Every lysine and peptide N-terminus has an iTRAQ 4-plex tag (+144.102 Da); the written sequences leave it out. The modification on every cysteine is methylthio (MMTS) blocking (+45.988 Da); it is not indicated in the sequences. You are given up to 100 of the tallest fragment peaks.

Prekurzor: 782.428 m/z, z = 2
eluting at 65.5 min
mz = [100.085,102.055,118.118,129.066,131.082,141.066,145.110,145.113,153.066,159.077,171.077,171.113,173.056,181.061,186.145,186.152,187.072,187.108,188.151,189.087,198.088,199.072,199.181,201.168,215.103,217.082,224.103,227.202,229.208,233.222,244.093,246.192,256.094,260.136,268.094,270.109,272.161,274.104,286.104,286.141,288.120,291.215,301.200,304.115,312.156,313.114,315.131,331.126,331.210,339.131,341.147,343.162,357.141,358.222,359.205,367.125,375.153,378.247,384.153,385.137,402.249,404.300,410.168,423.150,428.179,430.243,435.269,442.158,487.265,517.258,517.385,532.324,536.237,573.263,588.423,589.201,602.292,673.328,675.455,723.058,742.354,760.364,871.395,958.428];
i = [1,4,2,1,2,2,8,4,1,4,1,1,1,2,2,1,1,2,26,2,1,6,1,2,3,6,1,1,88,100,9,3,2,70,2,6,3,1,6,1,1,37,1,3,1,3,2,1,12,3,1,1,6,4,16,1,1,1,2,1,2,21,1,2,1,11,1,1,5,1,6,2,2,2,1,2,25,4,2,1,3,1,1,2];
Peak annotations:
* 102.055 = E immonium
* 145.110 = tag ion
* 244.093 = internal-AGD
* 256.094 = internal-DAS-H2O
* 260.136 = b1
* 270.109 = internal-ASE-H2O
* 272.161 = internal-SAL
* 274.104 = internal-DAS
* 286.104 = internal-SES-H2O
* 288.120 = internal-ASE
* 291.215 = y1
* 304.115 = internal-SES
* 315.131 = internal-AGDA
* 331.126 = internal-GDAS
* 331.210 = a2
* 343.162 = internal-VAGD
* 359.205 = b2
* 375.153 = internal-ASES
* 402.249 = a3
* 404.300 = y2
* 430.243 = b3
* 487.265 = b4
* 517.385 = y3
* 588.423 = y4
* 602.292 = b5
* 673.328 = b6
* 675.455 = y5
* 742.354 = b7-H2O
* 760.364 = b7
* 871.395 = b8-H2O
* 958.428 = b9-H2O
Likeliest peptide: DVAGDASESALLK [near certain]
Modified residues: only the fixed ones
Elemental formula: C61[13C]6H114N16[15N]2O24
Intensity explained: 46%
Bonds covered: 12 of 12
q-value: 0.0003
Residues whose order the peaks leave open: none

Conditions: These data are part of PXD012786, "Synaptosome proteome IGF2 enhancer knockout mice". This one is from Mus musculus. An enhancer in the IGF2 locus found hypomethylated in neurons of people with major psychosis was deleted in mice to test its role in dopamine function. Striatal synaptosomes from wild-type and Igf2 enhancer knockout mice (two pools of three mice per genotype) were compared by iTRAQ 4-plex quantitative proteomics. Recorded for this sample: strain: 129S1 background; material: striatal synaptosomes; itraq channels: wild type and Igf2 enhancer knockout striatum pools. The digesting enzyme was trypsin. Spectra were acquired on Q Exactive.